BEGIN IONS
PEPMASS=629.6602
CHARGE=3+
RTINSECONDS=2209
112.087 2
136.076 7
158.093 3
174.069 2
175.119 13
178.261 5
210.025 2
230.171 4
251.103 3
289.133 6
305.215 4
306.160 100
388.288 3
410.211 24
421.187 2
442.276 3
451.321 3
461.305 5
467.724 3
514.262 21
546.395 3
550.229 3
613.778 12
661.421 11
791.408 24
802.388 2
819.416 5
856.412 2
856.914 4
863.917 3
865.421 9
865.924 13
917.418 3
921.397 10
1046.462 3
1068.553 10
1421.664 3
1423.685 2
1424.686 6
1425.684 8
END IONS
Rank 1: LK[TMTpro]DYEDLREDMR
ID confidence: confident
Not ruled out: none
Modifications: a TMTpro tag on K2
Molecular formula: C74[13C]7H132N20[15N]2O27S
Matched intensity: 75%
Protein match: Laminin subunit gamma-1 (Lamc1, P02468)
Species: Mus musculus
Precursor neutral mass: 1885.959 Da
Peak annotations:
m/z 175.119: y1
m/z 306.160: y2
m/z 421.187: y3
m/z 550.229: y4
m/z 819.416: y6
m/z 410.211: y6(2+)
m/z 467.724: y7(2+)
m/z 613.778: y9(2+)
m/z 546.395: b2
m/z 661.421: b3
m/z 1068.553: b6
m/z 791.408: b10(2+)
m/z 158.093: y1-17
m/z 289.133: y2-17
m/z 802.388: y6-17
m/z 917.418: y7-17
m/z 1046.462: y8-17
m/z 514.262: internal-EDLR
m/z 112.087: imm(R-17)
m/z 136.076: imm(Y)
m/z 305.215: whole tag

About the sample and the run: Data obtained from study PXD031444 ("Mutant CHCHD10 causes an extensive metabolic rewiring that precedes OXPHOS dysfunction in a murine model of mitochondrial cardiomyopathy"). The sample is from Mus musculus. Peptides were produced with trypsin as the protease. Spectra from Orbitrap Fusion Lumos, fragmentation method HCD.